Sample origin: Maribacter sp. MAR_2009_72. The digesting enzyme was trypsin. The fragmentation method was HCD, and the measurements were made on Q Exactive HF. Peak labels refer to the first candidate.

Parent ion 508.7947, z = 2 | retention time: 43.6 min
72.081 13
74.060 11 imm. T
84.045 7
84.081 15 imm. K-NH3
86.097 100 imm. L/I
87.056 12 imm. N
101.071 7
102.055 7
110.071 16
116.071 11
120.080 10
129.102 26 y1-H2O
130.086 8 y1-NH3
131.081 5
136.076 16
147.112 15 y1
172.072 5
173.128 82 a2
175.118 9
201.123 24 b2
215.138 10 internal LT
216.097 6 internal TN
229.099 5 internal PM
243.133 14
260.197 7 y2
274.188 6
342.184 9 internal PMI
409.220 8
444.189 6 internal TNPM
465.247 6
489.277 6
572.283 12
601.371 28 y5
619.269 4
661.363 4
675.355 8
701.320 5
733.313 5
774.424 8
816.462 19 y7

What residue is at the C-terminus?
K, that is, lysine.

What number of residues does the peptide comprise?
Length: 9 residues.

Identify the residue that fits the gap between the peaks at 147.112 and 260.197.
That is a gap of 113.085, so it matches leucine or isoleucine (L/I) (residue mass 113.084).

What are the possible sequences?
SLTNPMILK, probability 99%

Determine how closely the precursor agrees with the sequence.
The expected m/z is 508.7941, making the error +1.2 ppm.

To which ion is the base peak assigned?
The ion at m/z 86.097 is imm. L/I, corresponding to the immonium ion of leucine or isoleucine.